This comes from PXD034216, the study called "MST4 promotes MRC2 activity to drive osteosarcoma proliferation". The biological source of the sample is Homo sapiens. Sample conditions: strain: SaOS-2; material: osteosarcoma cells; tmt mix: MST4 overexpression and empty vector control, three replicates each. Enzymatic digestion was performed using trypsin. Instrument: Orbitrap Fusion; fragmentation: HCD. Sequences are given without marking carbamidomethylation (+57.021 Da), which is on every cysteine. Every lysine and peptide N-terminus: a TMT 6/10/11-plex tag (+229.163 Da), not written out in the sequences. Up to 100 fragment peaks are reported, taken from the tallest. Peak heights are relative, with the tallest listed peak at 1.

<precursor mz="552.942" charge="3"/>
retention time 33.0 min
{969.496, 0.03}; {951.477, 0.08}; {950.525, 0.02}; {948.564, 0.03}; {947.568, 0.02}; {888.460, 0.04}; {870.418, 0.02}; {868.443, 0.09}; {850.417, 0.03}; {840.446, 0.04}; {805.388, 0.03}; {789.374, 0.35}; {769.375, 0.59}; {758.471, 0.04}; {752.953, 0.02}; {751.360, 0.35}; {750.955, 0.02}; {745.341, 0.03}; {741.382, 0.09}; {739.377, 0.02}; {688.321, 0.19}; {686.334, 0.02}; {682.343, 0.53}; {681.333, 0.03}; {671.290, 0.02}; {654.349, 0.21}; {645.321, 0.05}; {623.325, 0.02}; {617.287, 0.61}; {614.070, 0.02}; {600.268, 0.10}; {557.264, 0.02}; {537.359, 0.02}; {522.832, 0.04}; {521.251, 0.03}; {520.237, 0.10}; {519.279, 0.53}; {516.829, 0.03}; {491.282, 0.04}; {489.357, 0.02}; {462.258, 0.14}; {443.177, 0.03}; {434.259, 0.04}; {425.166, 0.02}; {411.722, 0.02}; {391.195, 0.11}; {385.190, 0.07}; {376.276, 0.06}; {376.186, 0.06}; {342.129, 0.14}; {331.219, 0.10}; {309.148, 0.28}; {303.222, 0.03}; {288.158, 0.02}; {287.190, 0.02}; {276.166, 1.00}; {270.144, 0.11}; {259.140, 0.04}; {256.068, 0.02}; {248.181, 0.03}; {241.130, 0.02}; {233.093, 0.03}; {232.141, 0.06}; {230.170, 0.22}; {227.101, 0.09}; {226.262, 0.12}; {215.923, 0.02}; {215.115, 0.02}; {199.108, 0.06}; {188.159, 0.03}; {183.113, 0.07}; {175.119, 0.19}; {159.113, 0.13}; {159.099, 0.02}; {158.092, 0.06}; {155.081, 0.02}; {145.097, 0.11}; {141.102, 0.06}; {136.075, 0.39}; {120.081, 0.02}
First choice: TMGYSVTAPEDTR (99%)
Modified residues: only the fixed ones
Formula: C67[13C]4H114N17[15N]O25S
Bonds covered: 12 of 12
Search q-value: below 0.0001
Protein's organism: Homo sapiens
Neutral mass: 1655.804 Da
Order not fixed by the main ion series: none
Annotated peaks:
175.119,y1
276.166,y2
391.195,y3
520.237,y4
617.287,y5
309.148,y5^2+
688.321,y6
789.374,y7
331.219,b1
462.258,b2
519.279,b3
682.343,b4
769.375,b5
868.443,b6
969.496,b7
158.092,y1-17
259.140,y2-17
600.268,y5-17
751.360,b5-18
951.477,b7-18
303.222,a1
434.259,a2
491.282,a3
654.349,a4
741.382,a5
840.446,a6
199.108,int PE-28
227.101,int PE
270.144,int TAP
288.158,int SVT
342.129,int PED
443.177,int PEDT
136.075,imm Y
230.170,tag ion